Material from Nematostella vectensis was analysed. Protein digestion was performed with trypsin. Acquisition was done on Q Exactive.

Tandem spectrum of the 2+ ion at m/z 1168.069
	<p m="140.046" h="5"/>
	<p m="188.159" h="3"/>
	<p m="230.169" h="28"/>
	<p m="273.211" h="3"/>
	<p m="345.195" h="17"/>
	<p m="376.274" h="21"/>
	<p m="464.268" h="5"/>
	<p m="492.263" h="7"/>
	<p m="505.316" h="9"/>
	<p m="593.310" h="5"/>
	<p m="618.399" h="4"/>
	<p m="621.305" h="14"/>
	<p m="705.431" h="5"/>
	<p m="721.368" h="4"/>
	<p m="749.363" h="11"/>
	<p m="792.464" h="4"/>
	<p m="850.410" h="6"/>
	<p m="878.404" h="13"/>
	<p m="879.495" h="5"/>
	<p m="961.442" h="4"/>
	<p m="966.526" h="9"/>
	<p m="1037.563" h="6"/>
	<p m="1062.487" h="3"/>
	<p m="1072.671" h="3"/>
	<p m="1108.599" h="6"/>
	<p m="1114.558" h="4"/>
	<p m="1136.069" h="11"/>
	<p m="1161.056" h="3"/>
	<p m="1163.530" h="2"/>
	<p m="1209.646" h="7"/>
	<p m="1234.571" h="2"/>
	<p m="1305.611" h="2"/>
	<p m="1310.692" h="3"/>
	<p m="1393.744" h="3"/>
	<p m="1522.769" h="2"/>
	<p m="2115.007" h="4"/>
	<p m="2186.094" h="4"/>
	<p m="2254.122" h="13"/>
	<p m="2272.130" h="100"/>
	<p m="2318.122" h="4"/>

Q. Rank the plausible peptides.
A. (tmt)-DFEQEM(ox)TTAASSSSLEK(tmt) 0.99

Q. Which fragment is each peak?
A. 230.169 -> whole tag, 345.195 -> b1, 376.274 -> y1, 464.268 -> a2, 492.263 -> b2, 505.316 -> y2, 593.310 -> a3, 618.399 -> y3, 621.305 -> b3, 705.431 -> y4, 721.368 -> a4, 749.363 -> b4, 792.464 -> y5, 850.410 -> a5, 878.404 -> b5, 879.495 -> y6, 961.442 -> b6-CH4SO, 966.526 -> y7, 1037.563 -> y8, 1062.487 -> b7-CH4SO, 1108.599 -> y9, 1136.069 -> precursor-CH4SO++, 1163.530 -> b8-CH4SO, 1209.646 -> y10, 1234.571 -> b9-CH4SO, 1305.611 -> b10-CH4SO, 1310.692 -> y11, 1522.769 -> y13-CH4SO